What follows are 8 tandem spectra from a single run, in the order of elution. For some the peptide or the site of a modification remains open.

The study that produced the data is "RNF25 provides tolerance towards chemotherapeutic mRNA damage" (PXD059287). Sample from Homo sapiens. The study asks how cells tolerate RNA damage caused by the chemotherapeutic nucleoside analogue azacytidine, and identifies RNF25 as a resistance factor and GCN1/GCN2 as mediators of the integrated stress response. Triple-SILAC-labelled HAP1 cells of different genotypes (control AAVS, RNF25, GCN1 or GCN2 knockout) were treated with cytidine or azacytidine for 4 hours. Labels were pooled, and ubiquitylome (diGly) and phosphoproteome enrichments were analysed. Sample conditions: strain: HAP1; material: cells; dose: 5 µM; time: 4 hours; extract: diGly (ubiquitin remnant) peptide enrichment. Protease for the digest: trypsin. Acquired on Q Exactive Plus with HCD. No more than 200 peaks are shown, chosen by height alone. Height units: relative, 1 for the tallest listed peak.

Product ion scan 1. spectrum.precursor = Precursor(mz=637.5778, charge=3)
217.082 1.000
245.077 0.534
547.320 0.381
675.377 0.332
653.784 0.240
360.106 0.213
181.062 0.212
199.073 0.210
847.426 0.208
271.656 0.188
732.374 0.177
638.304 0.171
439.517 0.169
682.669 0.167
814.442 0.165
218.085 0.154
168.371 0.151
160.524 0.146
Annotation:
547.320  y4
675.377  y6 +GA
847.426  y8 +GD
653.784  y13^2+
245.077  b2 +DE
360.106  b3 +D
217.082  a2
218.085  a2 isotope
Top hit: DEDDEDGDGDGDGATGK[GG]K with an M+1 precursor [very likely]; DEDDEDGDGDGDGATGKK[GG] with an M+1 precursor [long shot]
The fragments leave the site open.
Modifications: a diglycine remnant of ubiquitin on K17
Elemental formula: C71H108N22O40

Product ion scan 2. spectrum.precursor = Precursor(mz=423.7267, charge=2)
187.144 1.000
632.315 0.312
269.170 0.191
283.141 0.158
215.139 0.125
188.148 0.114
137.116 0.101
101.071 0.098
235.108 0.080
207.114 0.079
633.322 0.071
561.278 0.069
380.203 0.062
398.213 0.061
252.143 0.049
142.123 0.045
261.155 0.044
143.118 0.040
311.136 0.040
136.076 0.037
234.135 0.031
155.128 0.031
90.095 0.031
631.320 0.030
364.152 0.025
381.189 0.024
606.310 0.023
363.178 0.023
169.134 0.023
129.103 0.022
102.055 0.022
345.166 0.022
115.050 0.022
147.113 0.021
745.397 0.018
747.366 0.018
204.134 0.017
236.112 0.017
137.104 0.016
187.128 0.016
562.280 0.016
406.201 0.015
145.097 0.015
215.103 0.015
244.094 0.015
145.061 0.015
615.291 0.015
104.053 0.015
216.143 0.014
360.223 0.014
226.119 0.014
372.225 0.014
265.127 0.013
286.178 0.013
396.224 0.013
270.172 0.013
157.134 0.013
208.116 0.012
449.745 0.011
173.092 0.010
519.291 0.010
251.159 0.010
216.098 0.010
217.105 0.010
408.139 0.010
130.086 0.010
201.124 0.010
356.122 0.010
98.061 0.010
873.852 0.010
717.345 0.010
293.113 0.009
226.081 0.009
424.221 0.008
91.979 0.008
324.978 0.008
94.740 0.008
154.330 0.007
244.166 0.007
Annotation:
155.128  y1 +K[Label:13C(6)15N(2)]
269.170  y2 +N
398.213  y3 +E
561.278  y4 +Y
632.315  y5 +A
745.397  y6 +I
215.139  b2 +TI
286.178  b3 +A
137.116  y1-H2O
251.159  y2-H2O
252.143  y2-NH3
380.203  y3-H2O
381.189  y3-NH3
615.291  y5-NH3
187.144  a2
207.114  int. AY-CO
216.098  int. EN-CO
226.081  int. EN-H2O
235.108  int. AY
244.094  int. EN
293.113  int. YE
364.152  int. AYE
102.055  Imm-E
136.076  Imm-Y
188.148  a2 isotope
208.116  int. AY-CO isotope
216.143  b2 isotope
236.112  int. AY isotope
270.172  y2 isotope
562.280  y4 isotope
633.322  y5 isotope
Top hit: TIAYENK[Label:13C(6)15N(2)] [near certain]
Modifications: a heavy SILAC label on K7
Elemental formula: C31[13C]6H59N7[15N]2O13

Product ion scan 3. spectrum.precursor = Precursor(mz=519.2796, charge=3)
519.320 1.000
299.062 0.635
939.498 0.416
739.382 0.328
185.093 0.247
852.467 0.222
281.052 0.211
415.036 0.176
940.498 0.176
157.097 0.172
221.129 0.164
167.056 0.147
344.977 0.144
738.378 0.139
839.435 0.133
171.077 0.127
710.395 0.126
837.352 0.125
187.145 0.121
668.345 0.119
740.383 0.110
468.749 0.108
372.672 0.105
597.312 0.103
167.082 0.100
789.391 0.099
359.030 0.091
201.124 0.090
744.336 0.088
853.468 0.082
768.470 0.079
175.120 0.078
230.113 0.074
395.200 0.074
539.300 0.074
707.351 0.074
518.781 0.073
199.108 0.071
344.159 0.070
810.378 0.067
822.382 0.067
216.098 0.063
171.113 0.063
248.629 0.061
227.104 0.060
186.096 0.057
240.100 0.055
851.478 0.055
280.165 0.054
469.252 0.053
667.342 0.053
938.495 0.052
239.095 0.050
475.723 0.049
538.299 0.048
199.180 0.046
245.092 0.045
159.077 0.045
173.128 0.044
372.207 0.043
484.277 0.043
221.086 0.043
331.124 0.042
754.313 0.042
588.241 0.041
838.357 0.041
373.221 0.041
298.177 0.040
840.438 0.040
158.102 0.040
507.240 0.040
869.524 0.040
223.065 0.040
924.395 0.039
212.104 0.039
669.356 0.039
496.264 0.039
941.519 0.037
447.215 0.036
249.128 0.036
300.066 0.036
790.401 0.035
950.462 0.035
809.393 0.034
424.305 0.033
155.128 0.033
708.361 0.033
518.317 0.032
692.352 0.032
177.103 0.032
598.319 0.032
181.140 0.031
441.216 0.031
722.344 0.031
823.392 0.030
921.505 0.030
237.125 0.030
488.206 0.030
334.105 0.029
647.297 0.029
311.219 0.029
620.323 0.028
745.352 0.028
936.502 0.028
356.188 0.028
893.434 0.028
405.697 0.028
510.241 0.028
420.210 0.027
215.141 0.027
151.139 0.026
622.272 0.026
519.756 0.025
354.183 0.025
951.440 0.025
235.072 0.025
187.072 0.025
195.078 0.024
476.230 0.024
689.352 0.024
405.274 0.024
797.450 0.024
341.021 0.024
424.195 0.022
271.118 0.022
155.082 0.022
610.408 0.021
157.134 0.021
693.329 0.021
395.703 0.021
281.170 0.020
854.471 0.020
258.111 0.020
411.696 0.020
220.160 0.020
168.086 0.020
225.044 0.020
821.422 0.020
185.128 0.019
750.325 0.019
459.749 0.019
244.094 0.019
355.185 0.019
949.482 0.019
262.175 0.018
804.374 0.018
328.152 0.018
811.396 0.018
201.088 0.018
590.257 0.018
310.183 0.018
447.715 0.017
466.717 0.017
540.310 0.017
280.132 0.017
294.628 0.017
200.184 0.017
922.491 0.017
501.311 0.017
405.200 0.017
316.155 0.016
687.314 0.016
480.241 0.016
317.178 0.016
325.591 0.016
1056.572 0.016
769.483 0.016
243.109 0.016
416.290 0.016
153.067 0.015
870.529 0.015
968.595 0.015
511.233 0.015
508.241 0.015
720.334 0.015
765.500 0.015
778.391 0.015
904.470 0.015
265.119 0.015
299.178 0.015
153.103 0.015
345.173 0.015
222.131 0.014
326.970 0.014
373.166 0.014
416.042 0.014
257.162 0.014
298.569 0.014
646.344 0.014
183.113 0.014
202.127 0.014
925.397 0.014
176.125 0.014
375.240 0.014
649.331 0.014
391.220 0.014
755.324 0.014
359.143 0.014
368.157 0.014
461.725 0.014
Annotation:
155.128  y1 +K[Label:13C(6)15N(2)]
311.219  y3 +GV
424.305  y4 +L
610.408  y6 +SV
768.470  y8 +GT
869.524  y9 +T
968.595  y10 +V
230.113  b2 +TQ
344.159  b3 +N
441.216  b4 +P
588.241  b5 +M[Oxidation]
687.314  b6 +V
212.104  b2-H2O
870.529  y9 isotope
Top hit: TQNPM[Oxidation]VTGTSVLGVK[Label:13C(6)15N(2)] [likely]

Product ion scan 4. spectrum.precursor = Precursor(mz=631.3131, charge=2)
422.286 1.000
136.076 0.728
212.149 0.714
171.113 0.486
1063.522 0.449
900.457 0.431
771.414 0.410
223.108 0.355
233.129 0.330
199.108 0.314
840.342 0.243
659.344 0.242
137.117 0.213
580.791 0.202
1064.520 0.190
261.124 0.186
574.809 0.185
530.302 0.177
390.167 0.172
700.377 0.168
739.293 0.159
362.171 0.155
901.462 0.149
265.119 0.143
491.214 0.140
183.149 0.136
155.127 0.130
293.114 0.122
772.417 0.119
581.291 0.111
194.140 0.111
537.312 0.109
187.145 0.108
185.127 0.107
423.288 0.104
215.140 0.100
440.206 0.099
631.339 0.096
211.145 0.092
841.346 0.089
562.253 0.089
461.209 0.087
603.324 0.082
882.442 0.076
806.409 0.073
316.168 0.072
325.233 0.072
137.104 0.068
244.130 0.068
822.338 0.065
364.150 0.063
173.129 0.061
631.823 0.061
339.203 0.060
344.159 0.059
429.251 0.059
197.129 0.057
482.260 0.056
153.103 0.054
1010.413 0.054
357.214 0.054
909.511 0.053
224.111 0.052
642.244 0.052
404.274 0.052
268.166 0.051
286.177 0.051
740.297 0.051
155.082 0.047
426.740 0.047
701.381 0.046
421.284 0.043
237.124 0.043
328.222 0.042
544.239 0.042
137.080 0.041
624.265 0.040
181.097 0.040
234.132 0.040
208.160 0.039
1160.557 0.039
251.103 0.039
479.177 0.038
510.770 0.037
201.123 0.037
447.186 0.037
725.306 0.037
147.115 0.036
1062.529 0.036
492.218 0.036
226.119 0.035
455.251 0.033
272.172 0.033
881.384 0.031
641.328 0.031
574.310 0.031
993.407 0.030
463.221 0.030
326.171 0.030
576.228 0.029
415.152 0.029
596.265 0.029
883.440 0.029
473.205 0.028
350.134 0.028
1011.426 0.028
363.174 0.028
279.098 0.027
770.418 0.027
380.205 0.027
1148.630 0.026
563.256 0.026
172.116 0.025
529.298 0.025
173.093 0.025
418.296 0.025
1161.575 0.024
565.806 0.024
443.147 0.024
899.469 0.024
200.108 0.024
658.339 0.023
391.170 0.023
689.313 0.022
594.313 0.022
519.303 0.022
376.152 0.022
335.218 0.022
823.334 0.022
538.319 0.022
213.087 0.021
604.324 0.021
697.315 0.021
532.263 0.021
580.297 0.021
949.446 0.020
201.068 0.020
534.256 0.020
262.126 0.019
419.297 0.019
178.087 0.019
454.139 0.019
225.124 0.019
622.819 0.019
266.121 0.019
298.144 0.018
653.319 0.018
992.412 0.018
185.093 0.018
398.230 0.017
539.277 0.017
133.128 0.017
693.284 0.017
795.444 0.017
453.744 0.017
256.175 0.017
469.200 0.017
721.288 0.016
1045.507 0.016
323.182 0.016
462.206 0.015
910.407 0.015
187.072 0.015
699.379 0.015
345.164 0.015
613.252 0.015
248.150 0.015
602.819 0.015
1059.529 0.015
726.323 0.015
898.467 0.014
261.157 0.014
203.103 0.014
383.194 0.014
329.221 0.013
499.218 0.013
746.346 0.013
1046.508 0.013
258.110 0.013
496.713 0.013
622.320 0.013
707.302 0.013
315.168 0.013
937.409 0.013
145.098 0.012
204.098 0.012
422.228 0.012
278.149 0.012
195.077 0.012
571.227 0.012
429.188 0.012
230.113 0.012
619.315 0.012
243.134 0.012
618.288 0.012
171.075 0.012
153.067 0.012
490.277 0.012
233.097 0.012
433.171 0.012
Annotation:
155.127  y1 +K[Label:13C(6)15N(2)]
212.149  y2 +G
325.233  y3 +I
422.286  y4 +P
537.312  y5 +D
700.377  y6 +Y
771.414  y7 +A
900.457  y8 +E
1063.522  y9 +Y
532.263  y9^2+
580.791  y10^2+ +P
199.108  b2 +TP
362.171  b3 +Y
491.214  b4 +E
562.253  b5 +A
840.342  b7 +YD
137.117  y1-H2O
404.274  y4-H2O
519.303  y5-H2O
882.442  y8-H2O
1045.507  y9-H2O
181.097  b2-H2O
344.159  b3-H2O
473.205  b4-H2O
544.239  b5-H2O
707.302  b6-H2O
822.338  b7-H2O
171.113  a2
463.221  a4
534.256  a5
183.149  int. PI-CO
185.093  int. DP-CO
211.145  int. PI
213.087  int. DP
233.129  int. PY-CO
251.103  int. YD-CO
261.124  int. PY
265.119  int. YE-CO
268.166  int. PIG
279.098  int. YD
293.114  int. YE
326.171  int. DPI
350.134  int. AYD
364.150  int. YEA
376.152  int. YDP
383.194  int. DPIG
390.167  int. PYE
447.186  int. AYDP
479.177  int. EAYD
624.265  int. PYEAY
739.293  int. PYEAYD
136.076  Imm-Y
137.080  Imm-Y isotope
172.116  a2 isotope
234.132  int. PY-CO isotope
262.126  int. PY isotope
266.121  int. YE-CO isotope
345.164  b3-H2O isotope
363.174  b3 isotope
391.170  int. PYE isotope
423.288  y4 isotope
492.218  b4 isotope
538.319  y5 isotope
563.256  b5 isotope
581.291  y10^2+ isotope
701.381  y6 isotope
740.297  int. PYEAYD isotope
772.417  y7 isotope
823.334  b7-H2O isotope
841.346  b7 isotope
883.440  y8-H2O isotope
901.462  y8 isotope
1046.508  y9-H2O isotope
1064.520  y9 isotope
Top hit: TPYEAYDPIGK[Label:13C(6)15N(2)] [near certain]
Modifications: a heavy SILAC label on K11
Elemental formula: C52[13C]6H84N10[15N]2O19

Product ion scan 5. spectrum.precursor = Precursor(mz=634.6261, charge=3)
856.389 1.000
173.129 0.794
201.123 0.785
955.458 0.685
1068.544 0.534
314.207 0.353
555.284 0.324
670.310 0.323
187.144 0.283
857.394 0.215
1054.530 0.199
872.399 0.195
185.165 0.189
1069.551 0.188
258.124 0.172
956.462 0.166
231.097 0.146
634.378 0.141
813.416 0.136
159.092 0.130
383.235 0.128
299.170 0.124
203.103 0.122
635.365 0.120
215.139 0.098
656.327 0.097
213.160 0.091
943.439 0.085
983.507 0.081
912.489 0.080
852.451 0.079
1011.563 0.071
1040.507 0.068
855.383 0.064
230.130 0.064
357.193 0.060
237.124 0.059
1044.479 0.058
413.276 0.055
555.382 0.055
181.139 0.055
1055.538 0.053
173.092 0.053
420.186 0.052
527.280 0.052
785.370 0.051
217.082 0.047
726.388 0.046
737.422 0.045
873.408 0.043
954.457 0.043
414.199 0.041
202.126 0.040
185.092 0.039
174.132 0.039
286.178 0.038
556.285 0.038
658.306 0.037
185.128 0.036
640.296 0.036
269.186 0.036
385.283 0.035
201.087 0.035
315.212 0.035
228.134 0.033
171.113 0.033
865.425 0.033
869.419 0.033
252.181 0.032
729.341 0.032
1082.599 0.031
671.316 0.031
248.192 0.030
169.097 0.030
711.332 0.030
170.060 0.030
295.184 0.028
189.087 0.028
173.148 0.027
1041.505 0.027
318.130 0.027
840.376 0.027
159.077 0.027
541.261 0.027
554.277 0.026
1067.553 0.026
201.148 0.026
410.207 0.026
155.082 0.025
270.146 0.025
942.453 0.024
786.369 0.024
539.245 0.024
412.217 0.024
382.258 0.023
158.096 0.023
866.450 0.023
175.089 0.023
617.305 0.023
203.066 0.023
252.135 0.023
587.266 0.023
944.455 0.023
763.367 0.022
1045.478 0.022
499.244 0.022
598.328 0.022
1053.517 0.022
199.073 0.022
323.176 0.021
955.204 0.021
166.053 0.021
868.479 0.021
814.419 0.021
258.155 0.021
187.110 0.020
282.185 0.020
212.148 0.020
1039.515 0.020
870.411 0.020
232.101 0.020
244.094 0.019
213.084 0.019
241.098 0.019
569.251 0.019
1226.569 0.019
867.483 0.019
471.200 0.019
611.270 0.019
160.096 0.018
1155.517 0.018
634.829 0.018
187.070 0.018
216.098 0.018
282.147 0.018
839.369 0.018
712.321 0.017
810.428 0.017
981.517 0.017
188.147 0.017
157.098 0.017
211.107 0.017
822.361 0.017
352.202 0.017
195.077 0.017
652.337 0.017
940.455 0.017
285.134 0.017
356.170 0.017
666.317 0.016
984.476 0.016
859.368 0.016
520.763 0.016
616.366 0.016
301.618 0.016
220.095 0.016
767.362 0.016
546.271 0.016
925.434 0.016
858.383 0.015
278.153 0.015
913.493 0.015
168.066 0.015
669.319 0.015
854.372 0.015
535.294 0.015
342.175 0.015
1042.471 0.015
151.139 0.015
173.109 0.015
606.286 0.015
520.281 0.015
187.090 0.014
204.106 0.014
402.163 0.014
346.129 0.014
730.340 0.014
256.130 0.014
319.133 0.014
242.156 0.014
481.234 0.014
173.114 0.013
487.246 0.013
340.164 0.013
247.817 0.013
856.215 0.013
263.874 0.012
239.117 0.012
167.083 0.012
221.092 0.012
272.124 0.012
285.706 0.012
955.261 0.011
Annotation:
185.128  y1 +R[Label:13C(6)15N(4)]
299.170  y2 +N
414.199  y3 +D
527.280  y4 +L
656.327  y5 +E
785.370  y6 +E
872.399  y7 +S
943.439  y8 +A
1044.479  y9 +T
231.097  b2 +TE
318.130  b3 +S
587.266  b6 +PAT
658.306  b7 +A
729.341  b8 +A
858.383  b9 +E
282.147  y2-NH3
767.362  y6-H2O
854.372  y7-H2O
855.383  y7-NH3
925.434  y8-H2O
1155.517  y10-H2O
1226.569  y11-H2O
213.084  b2-H2O
569.251  b6-H2O
640.296  b7-H2O
711.332  b8-H2O
840.376  b9-H2O
203.103  a2
204.106  a2 isotope
232.101  b2 isotope
730.340  b8 isotope
786.369  y6 isotope
873.408  y7 isotope
1045.478  y9 isotope
Top hit: TESPATAAETASEELDNR[Label:13C(6)15N(4)] [very likely]
Modifications: a heavy SILAC label on R18
Elemental formula: C69[13C]6H122N18[15N]4O35

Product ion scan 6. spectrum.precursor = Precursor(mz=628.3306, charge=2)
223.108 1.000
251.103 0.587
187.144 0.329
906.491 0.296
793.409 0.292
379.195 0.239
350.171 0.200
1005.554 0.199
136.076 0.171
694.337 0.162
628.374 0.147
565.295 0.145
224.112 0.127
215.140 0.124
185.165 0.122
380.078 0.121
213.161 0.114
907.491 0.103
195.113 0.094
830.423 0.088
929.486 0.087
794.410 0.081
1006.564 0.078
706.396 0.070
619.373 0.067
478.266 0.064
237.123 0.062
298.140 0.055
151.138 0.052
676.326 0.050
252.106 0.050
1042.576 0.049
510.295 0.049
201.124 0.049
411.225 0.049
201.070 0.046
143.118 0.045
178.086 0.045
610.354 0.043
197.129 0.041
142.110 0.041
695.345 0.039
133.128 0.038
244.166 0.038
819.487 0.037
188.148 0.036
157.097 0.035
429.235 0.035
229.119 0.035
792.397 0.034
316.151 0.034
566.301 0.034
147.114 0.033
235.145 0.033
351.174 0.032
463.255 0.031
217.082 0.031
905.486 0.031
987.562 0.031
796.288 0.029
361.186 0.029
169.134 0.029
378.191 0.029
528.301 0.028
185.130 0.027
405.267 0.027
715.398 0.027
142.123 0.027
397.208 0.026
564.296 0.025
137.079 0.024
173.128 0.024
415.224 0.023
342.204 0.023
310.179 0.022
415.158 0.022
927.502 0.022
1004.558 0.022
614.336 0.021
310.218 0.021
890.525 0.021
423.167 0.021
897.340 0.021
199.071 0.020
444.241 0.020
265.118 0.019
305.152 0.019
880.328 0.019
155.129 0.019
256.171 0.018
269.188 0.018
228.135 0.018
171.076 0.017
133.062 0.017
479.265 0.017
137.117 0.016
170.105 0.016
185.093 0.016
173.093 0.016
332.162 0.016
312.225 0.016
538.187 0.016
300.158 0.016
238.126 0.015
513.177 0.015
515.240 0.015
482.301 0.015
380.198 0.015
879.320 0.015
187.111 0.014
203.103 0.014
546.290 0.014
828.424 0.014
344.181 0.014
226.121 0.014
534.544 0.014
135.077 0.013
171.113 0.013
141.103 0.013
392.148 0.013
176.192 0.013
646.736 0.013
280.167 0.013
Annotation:
151.138  y1 +K[+4.0251]
379.195  y2 +C[+125.0477]
478.266  y3 +V
565.295  y4 +S
694.337  y5 +E
793.409  y6 +V
397.208  y6^2+
906.491  y7 +L
1005.554  y8 +V
251.103  b2 +SY
350.171  b3 +V
463.255  b4 +L
133.128  y1-H2O
361.186  y2-H2O
676.326  y5-H2O
332.162  b3-H2O
223.108  a2
185.165  int. VL-CO
199.071  int. ES-H2O
201.124  int. VE-CO
213.161  int. VL
217.082  int. ES
229.119  int. VE
298.140  int. VES-H2O
316.151  int. VES
342.204  int. LVE
429.235  int. LVES
136.076  Imm-Y
137.079  Imm-Y isotope
224.112  a2 isotope
252.106  b2 isotope
351.174  b3 isotope
380.198  y2 isotope
566.301  y4 isotope
695.345  y5 isotope
794.410  y6 isotope
907.491  y7 isotope
1006.564  y8 isotope
Top hit: SYVLVESVC[+125.0477]K[+4.0251] [very likely]

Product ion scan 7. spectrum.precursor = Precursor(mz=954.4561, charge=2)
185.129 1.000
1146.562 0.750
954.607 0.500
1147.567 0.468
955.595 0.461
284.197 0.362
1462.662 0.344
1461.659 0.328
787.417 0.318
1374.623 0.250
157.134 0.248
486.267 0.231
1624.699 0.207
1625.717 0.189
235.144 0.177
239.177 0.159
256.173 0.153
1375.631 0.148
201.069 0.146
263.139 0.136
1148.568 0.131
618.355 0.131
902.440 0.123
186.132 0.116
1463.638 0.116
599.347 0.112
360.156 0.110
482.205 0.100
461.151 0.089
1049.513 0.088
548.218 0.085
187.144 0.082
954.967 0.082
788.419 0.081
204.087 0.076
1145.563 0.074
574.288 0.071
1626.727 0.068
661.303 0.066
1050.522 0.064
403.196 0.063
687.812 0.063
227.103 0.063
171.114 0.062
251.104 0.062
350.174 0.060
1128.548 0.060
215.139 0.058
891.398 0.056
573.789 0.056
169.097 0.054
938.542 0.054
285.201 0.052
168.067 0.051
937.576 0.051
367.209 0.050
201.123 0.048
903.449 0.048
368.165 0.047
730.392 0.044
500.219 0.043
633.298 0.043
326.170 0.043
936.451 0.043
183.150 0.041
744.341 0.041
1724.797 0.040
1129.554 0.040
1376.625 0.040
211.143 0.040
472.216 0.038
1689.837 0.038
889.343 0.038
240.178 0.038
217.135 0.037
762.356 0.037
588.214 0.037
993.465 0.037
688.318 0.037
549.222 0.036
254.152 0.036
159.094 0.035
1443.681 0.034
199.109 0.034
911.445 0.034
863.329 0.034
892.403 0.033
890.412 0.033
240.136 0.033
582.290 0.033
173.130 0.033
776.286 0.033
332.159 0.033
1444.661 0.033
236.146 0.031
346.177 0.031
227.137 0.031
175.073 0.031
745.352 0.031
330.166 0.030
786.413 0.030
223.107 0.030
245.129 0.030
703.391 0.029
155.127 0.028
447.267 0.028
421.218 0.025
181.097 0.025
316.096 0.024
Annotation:
155.127  y1 +K[+8.0142]
256.173  y2 +T
486.267  y4 +TE
599.347  y5 +I
730.392  y6 +M
787.417  y7 +G
902.440  y8 +D
1049.513  y9 +F
1146.562  y10 +P
573.789  y10^2+
1374.623  y11 +C[+125.0477]
687.812  y11^2+
1461.659  y12 +S
1624.699  y13 +Y
185.129  b2 +IA
284.197  b3 +V
447.267  b4 +Y
762.356  b6 +SC[+125.0477]
367.209  y3-H2O
1128.548  y10-H2O
744.341  b6-H2O
157.134  a2
171.114  int. AV
187.144  int. IT-CO
215.139  int. IT
217.135  int. PF-CO
223.107  int. YS-CO
235.144  int. VY-CO
245.129  int. PF
251.104  int. YS
263.139  int. VY
316.096  int. SC[+125.0477]
332.159  int. VYS-H2O
350.174  int. VYS
360.156  int. PFD
548.218  int. PFDGM
588.214  int. C[+125.0477]PFD
661.303  int. PFDGMI
186.132  b2 isotope
236.146  int. VY-CO isotope
285.201  b3 isotope
549.222  int. PFDGM isotope
574.288  y10^2+ isotope
688.318  y11^2+ isotope
788.419  y7 isotope
903.449  y8 isotope
1050.522  y9 isotope
1129.554  y10-H2O isotope
1147.567  y10 isotope
1148.568  y10 2nd isotope
1375.631  y11 isotope
1376.625  y11 2nd isotope
1462.662  y12 isotope
Top hit: IAVYSC[+125.0477]PFDGMITETK[+8.0142] [very likely]

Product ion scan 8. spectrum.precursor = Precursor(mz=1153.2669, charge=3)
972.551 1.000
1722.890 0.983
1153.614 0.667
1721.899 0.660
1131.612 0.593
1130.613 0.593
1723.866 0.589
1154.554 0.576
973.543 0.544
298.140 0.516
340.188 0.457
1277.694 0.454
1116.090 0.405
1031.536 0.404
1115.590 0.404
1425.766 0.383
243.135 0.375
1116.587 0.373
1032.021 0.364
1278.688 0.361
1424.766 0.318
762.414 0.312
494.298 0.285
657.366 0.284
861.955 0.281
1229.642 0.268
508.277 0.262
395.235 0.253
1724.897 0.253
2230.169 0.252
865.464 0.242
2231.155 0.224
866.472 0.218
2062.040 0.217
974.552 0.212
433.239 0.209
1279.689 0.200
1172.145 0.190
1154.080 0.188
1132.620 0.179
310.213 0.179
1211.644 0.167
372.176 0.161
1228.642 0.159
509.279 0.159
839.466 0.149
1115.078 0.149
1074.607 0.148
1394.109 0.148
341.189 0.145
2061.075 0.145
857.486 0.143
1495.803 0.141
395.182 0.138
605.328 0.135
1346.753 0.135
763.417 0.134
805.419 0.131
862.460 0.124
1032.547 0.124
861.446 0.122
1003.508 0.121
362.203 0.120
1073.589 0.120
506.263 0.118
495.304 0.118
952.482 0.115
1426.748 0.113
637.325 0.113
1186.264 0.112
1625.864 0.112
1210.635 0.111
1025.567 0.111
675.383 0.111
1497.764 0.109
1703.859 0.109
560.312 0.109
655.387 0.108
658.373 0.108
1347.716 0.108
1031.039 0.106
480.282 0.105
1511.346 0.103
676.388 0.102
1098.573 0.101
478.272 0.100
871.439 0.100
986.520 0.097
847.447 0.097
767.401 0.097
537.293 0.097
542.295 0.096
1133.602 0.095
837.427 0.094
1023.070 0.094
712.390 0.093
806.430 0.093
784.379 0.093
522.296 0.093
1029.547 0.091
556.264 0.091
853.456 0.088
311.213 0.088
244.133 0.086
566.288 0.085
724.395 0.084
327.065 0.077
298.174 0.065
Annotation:
362.203  y3 +SQK
433.239  y4 +A
675.383  y5 +K[GG]
762.414  y6 +S
972.551  y8 +PI
1073.589  y9 +T
537.293  y9^2+
1130.613  y10 +G
1277.694  y11 +F
1424.766  y12 +F
1495.803  y13 +A
1721.899  y15 +PE
861.446  y15^2+
2061.075  y18 +PEL
1031.039  y18^2+
1115.078  y20^2+ +PA
243.135  b2 +IE
372.176  b3 +E
556.264  b5 +PS
865.464  b8 +PIV
1228.642  b11 +YSL
657.366  y5-H2O
857.486  y7-H2O
478.272  y8-NH3^2+
1703.859  y15-H2O
847.447  b8-H2O
1210.635  b11-H2O
298.140  int. APE
310.213  int. PIV
340.188  int. PEL
494.298  int. PSPIV
508.277  int. PAPEL
560.312  int. PIVYS
605.328  int. PAPELP
637.325  int. PELPEA
341.189  int. PEL isotope
495.304  int. PSPIV isotope
509.279  int. PAPEL isotope
658.373  y5-H2O isotope
676.388  y5 isotope
763.417  y6 isotope
861.955  y15^2+ isotope
862.460  y15^2+ 2nd isotope
866.472  b8 isotope
1031.536  y18^2+ isotope
1131.612  y10 isotope
1132.620  y10 2nd isotope
1211.644  b11-H2O isotope
1229.642  b11 isotope
1278.688  y11 isotope
1279.689  y11 2nd isotope
1425.766  y12 isotope
1722.890  y15 isotope
Top hit: IEEPSPIVYSLPAPELPEAFFGTPISK[GG]ASQK with an M+1 precursor [near certain]
Modifications: a diglycine remnant of ubiquitin on K27
Elemental formula: C160H246N36O49